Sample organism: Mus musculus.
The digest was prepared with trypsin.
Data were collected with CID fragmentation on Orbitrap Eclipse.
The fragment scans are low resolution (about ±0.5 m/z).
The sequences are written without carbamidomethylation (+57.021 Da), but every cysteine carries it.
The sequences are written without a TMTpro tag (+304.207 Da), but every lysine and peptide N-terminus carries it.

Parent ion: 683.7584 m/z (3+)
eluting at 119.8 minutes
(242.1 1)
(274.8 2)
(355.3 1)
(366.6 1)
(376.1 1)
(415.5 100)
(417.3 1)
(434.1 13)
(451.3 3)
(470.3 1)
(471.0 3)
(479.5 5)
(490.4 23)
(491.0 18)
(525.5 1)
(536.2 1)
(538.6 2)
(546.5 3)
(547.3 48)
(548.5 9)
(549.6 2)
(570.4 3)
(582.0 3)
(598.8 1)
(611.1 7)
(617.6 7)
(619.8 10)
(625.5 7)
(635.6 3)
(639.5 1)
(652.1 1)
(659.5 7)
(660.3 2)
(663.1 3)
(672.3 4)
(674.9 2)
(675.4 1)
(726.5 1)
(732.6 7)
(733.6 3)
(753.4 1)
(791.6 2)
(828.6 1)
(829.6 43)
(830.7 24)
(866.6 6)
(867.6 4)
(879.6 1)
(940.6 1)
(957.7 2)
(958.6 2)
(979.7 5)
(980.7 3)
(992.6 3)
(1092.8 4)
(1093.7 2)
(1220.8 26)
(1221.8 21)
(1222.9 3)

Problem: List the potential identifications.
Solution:
1. ALTYLLLQPPSPK - 0.99

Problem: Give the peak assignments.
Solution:
y5²⁺	415.5
b7²⁺	547.3
y5	829.6
b8	1220.8
y5 isotope	830.7
b6²⁺	490.4
b8 isotope	1221.8
b5²⁺	434.1
y2	548.5
y3-H2O	617.6
b8²⁺	611.1
b9²⁺	659.5
y4	732.6
b5	866.6
y6²⁺	479.5
b6	979.7
b7	1092.8
b5 isotope	867.6
y4 isotope	733.6
b6 isotope	980.7
y1	451.3
y3	635.6
b7 isotope	1093.7
y2 isotope	549.6
y6	957.7

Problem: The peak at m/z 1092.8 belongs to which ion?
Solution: m/z 1092.8 is assigned as b7, that is, the first 7 residues (ALTYLLL), charge 1+.

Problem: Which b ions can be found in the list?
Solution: b5, b6, b7, b8 and b9.